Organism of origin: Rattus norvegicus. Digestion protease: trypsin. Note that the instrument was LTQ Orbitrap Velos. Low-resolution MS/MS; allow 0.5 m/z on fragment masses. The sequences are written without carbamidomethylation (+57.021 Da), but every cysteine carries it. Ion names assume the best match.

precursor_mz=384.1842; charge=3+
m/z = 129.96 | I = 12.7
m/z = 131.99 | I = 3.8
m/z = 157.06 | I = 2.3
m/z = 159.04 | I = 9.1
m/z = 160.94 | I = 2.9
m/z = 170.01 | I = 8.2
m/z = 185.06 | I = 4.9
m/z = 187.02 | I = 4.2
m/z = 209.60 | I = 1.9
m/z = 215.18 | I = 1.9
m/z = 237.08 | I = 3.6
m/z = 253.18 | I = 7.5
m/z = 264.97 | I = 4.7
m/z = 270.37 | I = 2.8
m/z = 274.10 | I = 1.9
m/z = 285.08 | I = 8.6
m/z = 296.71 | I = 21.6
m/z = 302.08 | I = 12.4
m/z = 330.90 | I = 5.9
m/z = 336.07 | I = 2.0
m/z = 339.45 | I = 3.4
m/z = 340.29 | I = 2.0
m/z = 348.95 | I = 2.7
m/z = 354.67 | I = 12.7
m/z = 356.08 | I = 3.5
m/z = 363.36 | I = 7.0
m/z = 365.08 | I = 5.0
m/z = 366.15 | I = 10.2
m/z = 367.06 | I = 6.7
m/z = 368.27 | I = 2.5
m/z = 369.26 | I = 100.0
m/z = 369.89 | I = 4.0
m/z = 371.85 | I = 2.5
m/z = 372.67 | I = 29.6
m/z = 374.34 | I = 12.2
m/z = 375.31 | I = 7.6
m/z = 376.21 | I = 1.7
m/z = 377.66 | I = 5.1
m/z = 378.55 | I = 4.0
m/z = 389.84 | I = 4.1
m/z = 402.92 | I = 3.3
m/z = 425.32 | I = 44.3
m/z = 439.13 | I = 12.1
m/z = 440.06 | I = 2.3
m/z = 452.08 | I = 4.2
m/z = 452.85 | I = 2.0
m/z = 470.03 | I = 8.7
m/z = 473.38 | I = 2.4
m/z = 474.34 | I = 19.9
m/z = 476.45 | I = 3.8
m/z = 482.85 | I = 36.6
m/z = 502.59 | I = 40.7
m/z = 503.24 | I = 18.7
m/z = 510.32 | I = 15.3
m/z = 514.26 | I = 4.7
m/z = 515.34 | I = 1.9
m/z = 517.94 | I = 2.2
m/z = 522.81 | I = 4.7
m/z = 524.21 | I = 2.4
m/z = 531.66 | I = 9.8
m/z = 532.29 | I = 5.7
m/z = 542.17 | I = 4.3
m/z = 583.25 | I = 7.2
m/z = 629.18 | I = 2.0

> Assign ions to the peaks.
296.71 (y5++) | 425.32 (y7++) | 482.85 (y8++) | 302.08 (b2+) | 159.04 (imm(W))

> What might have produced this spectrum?
WDAWSSSRR
Posterior probability: 99%